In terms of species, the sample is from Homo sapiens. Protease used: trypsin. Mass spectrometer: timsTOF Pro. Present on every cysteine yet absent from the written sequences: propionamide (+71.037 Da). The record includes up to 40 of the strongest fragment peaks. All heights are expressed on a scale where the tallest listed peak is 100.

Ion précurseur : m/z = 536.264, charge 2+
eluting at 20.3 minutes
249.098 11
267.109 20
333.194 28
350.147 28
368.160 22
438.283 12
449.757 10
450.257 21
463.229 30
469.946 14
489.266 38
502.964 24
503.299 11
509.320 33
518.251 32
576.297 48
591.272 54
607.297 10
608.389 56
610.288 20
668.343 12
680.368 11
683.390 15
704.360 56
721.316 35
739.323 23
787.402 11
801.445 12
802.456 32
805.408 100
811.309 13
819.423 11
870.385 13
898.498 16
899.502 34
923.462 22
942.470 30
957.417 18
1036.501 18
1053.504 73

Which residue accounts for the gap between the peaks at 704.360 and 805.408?
Measured gap 101.048 versus residue mass 101.048: a match to threonine (T).

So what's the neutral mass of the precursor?
1070.513 Da, i.e. (m/z − 1.00728) × 2.

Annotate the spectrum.
333.194 y2 +WK, 591.272 y4 +EE, 704.360 y5 +I, 805.408 y6 +T, 942.470 y7 +H, 267.109 b2 +EH, 368.160 b3 +T, 610.288 b5 +IE, 739.323 b6 +E, 787.402 y6-H2O, 249.098 b2-H2O, 350.147 b3-H2O, 463.229 b4-H2O, 721.316 b6-H2O

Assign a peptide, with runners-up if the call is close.
EHTIEEWK - 0.99

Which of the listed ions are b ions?
b2, b3, b5 and b6.

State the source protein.
Mitogen-activated protein kinase 8 (MAPK8, P45983), residues 346 to 353; the same sequence is also encoded elsewhere (other genes: 1).

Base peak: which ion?
Ion: y6. m/z: 805.408. Corresponds to the last 6 residues (TIEEWK), charge 1+.